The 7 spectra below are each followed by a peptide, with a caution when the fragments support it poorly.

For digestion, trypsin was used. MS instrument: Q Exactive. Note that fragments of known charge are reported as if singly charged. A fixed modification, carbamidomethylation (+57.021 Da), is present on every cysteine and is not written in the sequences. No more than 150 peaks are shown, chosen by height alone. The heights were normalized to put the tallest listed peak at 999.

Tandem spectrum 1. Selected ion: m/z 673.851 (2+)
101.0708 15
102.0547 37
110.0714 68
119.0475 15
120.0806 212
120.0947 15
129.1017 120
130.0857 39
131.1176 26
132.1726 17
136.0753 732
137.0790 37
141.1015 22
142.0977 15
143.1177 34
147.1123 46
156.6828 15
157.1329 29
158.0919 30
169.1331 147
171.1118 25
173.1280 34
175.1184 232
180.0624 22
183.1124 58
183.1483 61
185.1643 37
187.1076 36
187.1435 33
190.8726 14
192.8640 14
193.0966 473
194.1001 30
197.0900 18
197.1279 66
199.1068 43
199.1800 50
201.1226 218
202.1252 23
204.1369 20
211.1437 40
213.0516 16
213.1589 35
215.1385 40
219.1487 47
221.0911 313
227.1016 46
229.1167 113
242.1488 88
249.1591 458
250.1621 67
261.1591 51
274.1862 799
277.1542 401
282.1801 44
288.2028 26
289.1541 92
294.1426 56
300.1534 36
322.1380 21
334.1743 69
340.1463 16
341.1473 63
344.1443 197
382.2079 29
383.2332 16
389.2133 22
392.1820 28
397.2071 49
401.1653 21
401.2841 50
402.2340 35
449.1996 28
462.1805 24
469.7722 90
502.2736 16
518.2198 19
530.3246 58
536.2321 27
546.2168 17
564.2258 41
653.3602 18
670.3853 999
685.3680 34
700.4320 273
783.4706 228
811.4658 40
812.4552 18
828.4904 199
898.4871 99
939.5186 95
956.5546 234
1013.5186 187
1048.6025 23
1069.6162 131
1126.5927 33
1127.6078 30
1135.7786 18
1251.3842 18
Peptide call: no confident match

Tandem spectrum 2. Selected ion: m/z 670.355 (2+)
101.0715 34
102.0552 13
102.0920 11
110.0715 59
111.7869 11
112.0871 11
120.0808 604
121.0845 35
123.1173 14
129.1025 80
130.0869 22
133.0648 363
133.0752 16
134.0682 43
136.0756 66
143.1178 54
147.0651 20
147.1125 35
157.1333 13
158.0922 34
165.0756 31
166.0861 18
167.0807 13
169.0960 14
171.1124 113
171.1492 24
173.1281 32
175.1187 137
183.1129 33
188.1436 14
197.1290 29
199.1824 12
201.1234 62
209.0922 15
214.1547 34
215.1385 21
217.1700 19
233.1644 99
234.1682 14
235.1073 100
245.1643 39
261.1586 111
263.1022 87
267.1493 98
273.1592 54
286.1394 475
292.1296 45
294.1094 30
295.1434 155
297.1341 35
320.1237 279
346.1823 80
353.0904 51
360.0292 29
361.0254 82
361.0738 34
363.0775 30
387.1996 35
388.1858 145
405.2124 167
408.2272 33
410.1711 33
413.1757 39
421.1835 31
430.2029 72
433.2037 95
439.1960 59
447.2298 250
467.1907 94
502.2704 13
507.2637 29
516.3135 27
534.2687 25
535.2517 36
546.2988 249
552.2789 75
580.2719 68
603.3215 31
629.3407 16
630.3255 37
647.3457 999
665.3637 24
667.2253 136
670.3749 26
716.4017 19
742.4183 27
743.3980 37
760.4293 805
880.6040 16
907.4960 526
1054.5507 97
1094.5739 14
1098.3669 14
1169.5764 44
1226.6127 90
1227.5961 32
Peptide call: no confident match

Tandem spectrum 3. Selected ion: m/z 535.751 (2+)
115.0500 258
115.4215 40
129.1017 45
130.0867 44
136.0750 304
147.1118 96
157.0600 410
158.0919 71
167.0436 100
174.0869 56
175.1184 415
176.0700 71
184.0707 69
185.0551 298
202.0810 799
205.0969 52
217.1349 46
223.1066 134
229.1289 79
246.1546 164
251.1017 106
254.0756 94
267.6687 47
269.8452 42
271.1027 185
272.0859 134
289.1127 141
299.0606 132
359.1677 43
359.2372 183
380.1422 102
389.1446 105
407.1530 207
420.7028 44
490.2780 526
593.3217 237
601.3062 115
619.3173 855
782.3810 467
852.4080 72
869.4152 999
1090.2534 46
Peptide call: no peptide assigned

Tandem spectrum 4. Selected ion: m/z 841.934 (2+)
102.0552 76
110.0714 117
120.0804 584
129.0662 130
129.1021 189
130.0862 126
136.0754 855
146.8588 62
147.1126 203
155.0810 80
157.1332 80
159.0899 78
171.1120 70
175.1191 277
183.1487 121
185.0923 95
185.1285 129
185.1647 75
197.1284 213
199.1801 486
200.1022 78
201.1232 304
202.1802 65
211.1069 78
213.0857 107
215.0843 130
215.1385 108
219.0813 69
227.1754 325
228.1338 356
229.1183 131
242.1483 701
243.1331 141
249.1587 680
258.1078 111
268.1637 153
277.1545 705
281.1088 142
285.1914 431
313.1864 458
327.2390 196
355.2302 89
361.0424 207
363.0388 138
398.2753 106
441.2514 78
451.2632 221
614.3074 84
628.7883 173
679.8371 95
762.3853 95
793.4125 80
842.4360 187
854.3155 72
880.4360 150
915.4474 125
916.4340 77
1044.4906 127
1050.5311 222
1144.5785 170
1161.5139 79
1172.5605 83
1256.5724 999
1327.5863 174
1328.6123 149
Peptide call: AGLIAPDETTFDYLR selected as M+1
Confidence in the match: good, 90%
Other contenders: none found
Modifications: none
Annotated peaks: Imm-E = 102.06, Imm-F = 120.08, b2 = 129.07, Imm-Y = 136.08, y1 = 175.12, b3 = 242.15, a4 = 327.24, b4 = 355.23, y3 = 451.26, y10++ = 628.79, y7 = 915.45, y8 = 1044.49, y10 = 1256.57

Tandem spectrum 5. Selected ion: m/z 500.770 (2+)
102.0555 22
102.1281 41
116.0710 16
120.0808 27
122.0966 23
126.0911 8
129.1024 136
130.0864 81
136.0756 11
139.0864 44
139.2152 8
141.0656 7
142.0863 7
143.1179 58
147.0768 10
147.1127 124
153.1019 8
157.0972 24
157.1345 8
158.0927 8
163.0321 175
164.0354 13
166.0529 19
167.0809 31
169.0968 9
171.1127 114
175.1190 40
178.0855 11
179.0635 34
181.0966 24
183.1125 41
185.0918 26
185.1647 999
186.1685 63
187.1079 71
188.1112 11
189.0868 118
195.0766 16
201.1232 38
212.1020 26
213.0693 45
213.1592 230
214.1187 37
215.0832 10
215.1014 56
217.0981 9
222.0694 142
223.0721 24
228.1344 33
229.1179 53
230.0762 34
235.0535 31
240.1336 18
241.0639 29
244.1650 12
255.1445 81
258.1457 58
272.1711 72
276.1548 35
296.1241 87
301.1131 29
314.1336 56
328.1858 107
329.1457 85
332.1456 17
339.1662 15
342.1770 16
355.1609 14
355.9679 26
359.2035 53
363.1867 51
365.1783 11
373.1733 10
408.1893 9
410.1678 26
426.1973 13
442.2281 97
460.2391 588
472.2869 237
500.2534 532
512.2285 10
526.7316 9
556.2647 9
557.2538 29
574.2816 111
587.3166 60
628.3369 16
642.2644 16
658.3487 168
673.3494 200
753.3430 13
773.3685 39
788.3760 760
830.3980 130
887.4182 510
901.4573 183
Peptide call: VLDVNP(+15.99)AEK
Confidence in the match: tentative, 55%
Other contenders: none found
Annotated peaks: Imm-E = 102.06, y1-H2O = 129.10, y1-NH3 = 130.09, y1 = 147.11, internal-P(+15.99)A-CO = 157.10, internal-P(+15.99)A = 185.09, a2 = 185.16, a2 iso1 = 186.17, internal-DV-CO = 187.11, internal-DV-CO iso1 = 188.11, internal-LD-CO = 201.12, b2 = 213.16, internal-VN = 214.12, internal-DV = 215.10, internal-LD = 229.12, y2-H2O = 258.15, y2 = 276.15, internal-P(+15.99)AE-H2O = 296.12, internal-P(+15.99)AE = 314.13, b3 = 328.19, internal-DVN = 329.15, y4-H2O = 442.23, y4 = 460.24, y5-NH3 = 557.25, y5 = 574.28, y6 = 673.35, y7 = 788.38, y8 = 901.46

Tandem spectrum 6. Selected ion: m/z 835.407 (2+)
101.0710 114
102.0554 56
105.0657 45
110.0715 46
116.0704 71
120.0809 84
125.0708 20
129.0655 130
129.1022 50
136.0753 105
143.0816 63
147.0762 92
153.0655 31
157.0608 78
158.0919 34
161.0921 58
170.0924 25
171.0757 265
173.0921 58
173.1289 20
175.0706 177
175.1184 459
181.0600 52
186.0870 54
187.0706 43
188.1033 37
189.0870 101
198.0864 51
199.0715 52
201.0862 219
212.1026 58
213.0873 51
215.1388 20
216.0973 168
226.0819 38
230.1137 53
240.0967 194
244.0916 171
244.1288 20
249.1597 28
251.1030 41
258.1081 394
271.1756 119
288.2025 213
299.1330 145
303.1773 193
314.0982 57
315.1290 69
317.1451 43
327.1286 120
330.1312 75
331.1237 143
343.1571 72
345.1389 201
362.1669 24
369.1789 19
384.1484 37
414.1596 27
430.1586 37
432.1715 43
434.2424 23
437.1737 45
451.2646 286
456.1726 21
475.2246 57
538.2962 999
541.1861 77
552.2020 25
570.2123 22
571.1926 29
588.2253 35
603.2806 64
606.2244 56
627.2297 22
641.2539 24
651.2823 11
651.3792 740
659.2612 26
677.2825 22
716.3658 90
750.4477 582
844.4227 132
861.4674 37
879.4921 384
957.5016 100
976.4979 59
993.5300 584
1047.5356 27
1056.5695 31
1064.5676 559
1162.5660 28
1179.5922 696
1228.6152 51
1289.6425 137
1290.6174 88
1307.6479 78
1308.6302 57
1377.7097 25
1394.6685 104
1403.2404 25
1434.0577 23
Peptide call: not identified

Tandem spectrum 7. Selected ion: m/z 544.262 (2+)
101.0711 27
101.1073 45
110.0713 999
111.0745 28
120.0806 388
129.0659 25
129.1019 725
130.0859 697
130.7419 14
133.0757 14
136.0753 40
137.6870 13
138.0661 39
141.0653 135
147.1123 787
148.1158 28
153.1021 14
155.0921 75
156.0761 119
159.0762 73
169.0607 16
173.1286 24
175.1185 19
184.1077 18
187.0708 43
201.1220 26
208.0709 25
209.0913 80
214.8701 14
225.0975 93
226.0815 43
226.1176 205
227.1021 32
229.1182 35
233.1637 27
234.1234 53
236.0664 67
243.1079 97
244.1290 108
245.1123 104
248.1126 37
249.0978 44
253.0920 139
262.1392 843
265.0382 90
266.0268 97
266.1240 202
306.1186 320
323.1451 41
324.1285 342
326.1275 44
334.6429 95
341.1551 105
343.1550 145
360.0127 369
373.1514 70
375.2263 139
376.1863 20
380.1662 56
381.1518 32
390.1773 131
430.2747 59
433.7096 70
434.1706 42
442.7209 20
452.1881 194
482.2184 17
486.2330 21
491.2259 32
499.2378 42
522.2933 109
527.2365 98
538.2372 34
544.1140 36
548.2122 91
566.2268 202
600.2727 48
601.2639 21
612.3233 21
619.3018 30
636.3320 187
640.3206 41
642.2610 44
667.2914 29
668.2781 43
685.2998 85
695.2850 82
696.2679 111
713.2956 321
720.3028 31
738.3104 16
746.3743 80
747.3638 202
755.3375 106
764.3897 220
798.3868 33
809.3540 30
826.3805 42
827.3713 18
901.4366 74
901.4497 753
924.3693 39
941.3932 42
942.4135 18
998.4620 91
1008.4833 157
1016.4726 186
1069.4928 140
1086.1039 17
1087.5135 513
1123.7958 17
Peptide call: no confident match